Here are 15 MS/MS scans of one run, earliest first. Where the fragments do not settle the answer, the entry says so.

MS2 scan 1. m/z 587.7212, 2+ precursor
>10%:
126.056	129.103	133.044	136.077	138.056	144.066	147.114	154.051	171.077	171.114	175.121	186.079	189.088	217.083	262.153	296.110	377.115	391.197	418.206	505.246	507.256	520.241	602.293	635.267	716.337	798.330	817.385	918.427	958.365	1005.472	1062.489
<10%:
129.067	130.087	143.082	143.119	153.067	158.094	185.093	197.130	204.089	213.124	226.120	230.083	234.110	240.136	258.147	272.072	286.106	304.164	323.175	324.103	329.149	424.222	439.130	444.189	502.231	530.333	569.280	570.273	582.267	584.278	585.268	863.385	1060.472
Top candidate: SEC[+57.0215]YDEESR - almost certain
Modified residues: carbamidomethylation on C3
Chemical formula: C45H67N13O22S
Theoretical neutral mass: 1173.4244 Da
Fragment matches: y1 175.121, y2 262.153, y3 391.197, y4 520.241, y5 635.267, y6 798.330, y7 958.365, b2 217.083, b3 377.115, y1-NH3 158.094, y4-H2O 502.231, a2 189.088, int C[+57.0215]YD 439.130, imm. C(cam) 133.044, imm. Y 136.077
Likely also present: LGSTTNPSNER [z=2] - b2 171.114, b3 258.147, y2 304.164, y3 418.206, y5 602.293, y6 716.337, y7 817.385, y9 1005.472, y10 1062.489

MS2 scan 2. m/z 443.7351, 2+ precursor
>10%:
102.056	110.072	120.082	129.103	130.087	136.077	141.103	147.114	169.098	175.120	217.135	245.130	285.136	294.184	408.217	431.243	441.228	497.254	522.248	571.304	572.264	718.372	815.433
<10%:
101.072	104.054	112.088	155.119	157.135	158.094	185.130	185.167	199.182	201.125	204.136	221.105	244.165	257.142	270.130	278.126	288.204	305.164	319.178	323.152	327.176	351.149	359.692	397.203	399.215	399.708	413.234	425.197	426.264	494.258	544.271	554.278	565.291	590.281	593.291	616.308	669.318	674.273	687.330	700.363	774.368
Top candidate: no peptide assigned

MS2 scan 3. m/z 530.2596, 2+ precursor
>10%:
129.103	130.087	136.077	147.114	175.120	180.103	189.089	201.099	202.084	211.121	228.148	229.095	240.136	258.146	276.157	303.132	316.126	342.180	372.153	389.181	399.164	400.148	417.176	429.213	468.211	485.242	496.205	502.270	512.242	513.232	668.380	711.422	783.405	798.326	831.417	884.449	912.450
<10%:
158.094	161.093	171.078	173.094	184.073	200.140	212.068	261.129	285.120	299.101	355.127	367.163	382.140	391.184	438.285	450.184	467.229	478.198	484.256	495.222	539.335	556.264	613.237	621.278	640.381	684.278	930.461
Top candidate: no confident match

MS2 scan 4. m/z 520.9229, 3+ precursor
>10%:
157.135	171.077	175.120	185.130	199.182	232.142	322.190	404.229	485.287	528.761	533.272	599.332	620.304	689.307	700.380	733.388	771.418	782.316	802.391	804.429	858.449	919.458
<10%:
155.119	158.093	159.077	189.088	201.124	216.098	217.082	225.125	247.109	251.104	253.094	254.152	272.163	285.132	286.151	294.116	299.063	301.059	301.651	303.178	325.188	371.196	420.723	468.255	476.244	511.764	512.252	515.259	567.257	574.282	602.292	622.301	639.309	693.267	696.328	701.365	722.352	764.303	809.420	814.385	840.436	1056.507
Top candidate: no peptide assigned

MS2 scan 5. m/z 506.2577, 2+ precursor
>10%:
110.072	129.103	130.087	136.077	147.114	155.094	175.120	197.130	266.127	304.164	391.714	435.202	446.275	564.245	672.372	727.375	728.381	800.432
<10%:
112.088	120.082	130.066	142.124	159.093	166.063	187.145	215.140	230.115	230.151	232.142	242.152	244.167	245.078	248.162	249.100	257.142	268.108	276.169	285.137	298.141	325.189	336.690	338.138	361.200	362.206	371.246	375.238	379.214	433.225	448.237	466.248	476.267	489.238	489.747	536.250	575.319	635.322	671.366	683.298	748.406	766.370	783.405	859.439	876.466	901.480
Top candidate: none found

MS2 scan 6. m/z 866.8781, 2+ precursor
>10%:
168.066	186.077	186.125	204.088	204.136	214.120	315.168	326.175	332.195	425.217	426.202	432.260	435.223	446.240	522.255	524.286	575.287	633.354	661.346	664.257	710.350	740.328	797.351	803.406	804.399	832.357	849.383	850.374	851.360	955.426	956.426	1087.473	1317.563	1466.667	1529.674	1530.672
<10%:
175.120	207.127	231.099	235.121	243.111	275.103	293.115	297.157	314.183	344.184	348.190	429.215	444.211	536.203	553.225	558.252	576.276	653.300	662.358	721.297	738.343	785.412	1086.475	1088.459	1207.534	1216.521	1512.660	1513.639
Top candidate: not identified

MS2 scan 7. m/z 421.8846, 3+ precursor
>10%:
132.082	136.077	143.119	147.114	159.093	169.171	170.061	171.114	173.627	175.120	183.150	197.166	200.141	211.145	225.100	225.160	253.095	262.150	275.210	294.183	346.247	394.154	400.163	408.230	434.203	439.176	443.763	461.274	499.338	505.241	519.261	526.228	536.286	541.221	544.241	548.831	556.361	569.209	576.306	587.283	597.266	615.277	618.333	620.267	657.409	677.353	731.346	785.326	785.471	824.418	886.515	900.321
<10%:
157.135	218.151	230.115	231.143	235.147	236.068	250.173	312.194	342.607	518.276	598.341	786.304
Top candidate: EREEALQNFK - highly likely
Modified residues: none
Chemical formula: C54H86N16O19
Theoretical neutral mass: 1262.6255 Da
Fragment matches: y1 147.114, y2 294.183, y3 408.230, y4 536.286, b4 544.241, b5 615.277, y4-H2O 518.276, y4-NH3 519.261, b4-H2O 526.228, b5-H2O 597.266, a5 587.283

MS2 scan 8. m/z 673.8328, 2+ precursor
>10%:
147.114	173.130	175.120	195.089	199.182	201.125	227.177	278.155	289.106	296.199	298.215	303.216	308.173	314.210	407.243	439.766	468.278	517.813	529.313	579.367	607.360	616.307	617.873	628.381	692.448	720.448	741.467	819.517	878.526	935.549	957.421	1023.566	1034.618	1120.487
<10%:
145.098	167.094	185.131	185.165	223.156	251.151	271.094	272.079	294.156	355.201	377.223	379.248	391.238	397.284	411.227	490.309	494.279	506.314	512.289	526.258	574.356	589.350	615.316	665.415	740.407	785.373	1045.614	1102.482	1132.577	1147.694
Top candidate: no reliable match
Part of the spectrum fits: LSIVGHLVPEKR [z=2] - y1 175.120, b2 201.125, y2 303.216, b3 314.210, y4 529.313, b6 607.360, y5 628.381, y7 878.526, y10 1147.694

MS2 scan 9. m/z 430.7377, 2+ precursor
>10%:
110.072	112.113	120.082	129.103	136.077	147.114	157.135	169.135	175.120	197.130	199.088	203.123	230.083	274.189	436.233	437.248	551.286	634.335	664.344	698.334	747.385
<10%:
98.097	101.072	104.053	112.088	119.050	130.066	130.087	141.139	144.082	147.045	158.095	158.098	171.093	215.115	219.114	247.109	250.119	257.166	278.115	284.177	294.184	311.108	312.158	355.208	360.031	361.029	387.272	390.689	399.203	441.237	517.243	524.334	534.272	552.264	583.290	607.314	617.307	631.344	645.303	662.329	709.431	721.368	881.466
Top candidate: unknown

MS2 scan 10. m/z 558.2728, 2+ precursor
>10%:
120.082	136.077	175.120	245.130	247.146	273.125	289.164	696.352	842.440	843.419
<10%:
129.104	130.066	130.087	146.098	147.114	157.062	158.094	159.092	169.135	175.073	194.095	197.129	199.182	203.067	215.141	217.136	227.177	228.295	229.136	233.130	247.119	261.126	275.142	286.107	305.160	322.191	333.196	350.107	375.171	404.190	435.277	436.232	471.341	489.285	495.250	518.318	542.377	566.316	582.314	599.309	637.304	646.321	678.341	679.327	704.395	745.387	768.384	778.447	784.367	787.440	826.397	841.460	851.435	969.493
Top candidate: unknown

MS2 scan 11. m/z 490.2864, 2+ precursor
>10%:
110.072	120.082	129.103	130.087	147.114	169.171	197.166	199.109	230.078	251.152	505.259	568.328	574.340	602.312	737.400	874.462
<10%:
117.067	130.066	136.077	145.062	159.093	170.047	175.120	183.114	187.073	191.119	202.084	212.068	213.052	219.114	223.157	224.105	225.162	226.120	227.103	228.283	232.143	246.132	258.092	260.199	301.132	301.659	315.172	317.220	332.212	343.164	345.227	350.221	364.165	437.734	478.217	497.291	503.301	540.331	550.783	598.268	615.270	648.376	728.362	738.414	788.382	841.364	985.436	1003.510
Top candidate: no reliable match

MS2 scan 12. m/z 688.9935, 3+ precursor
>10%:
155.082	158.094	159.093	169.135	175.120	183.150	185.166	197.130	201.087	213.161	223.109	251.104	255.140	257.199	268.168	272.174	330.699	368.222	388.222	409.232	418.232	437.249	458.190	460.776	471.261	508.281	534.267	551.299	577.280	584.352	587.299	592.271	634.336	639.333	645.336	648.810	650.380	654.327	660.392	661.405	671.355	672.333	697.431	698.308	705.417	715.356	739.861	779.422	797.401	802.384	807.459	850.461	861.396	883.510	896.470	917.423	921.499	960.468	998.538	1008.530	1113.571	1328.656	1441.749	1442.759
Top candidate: not identified

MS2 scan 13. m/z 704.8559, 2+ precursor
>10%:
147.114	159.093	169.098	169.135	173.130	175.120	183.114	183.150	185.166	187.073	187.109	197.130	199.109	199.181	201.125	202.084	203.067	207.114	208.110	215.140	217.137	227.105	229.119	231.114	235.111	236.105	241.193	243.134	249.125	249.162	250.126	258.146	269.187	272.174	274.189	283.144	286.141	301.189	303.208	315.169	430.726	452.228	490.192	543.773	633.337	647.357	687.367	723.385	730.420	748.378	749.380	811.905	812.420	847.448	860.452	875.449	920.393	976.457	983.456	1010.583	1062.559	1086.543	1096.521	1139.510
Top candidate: SDVDYVLDLDVR - less likely
Fragment matches: y1 175.120, y2 274.189, y6 730.420, b2 203.067

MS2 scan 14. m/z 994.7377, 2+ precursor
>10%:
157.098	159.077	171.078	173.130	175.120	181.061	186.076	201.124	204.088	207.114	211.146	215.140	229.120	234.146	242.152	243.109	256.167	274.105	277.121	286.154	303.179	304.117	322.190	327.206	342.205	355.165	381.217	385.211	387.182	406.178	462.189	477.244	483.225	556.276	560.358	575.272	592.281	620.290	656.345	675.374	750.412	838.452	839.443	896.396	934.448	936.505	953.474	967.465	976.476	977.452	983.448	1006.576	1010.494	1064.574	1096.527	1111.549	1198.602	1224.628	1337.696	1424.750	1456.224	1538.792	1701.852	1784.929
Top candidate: unassigned

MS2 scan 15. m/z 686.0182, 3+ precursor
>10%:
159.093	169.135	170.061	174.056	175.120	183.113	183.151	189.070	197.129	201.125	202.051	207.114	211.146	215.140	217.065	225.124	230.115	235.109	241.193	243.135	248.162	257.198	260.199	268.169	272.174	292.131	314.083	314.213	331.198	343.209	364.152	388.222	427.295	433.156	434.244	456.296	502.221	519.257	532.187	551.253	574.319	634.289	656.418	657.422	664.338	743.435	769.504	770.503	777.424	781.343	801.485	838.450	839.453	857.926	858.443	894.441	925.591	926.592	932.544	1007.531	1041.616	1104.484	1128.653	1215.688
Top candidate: not identified

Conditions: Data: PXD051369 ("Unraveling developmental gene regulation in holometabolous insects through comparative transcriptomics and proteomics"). The sample analysed here came from Bombyx mori. Cryo-milled whole animals lysed in LDS/DTT, short NuPAGE gel run, in-gel trypsin digestion, C18 StageTips; 50 cm C18 nanoLC, Orbitrap Exploris 480, positive mode, top-20 DDA; MaxQuant LFQ. Sample details: material: whole animal; time: egg, freshly laid (white); stage: egg. Proteolytic enzyme: trypsin. Acquired on Orbitrap Exploris 480 with HCD.